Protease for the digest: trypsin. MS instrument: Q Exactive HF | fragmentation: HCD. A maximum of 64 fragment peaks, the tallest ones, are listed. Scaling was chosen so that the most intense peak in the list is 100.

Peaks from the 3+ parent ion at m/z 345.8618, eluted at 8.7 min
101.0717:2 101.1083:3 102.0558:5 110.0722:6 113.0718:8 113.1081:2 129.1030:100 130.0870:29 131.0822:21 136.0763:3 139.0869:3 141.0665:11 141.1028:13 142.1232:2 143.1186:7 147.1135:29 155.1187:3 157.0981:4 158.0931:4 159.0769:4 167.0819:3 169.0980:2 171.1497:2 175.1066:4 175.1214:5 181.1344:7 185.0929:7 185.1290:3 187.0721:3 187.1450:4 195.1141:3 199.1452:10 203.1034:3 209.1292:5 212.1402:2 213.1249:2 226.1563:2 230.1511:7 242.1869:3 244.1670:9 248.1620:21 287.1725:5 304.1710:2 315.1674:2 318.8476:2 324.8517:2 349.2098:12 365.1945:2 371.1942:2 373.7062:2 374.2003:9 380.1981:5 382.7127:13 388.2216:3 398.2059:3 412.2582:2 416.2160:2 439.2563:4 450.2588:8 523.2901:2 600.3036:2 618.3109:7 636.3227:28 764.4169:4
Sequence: [Carbamidomethyl]-TLKGETTTK - 90%
Mods: carbamidomethylation on the N-terminus
Calculated monoisotopic mass: 1034.5608 Da
Precursor error: +2.7 ppm
Explained intensity: 69%
Cleavages seen: 7 of 8
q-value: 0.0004
Protein's organism: Streptococcus sp.
Observed mass: 1034.564 Da
Residues whose order the peaks leave open: G4-E5
Interpreted peaks: y1-H2O = 129.10 | y1-NH3 = 130.09 | y1 = 147.11 | y6 = 636.32 | a1 = 131.08 | y2 = 248.16 | y7²⁺ = 382.71 | y3 = 349.21 | a2 = 244.17 | y7-NH3²⁺ = 374.20 | y4 = 450.26 | y2-H2O = 230.15 | y6-H2O = 618.31 | TT-H2O internal = 185.09 | E immonium = 102.06 | y8²⁺ = 439.26 | b1 = 159.08 | y7 = 764.42 | y3²⁺ = 175.11 | TT internal = 203.10 | LK internal = 242.19 | K immonium = 101.11 | GE internal = 187.07 | y7-H2O²⁺ = 373.71 | KGE internal = 315.17 | KGET internal = 416.22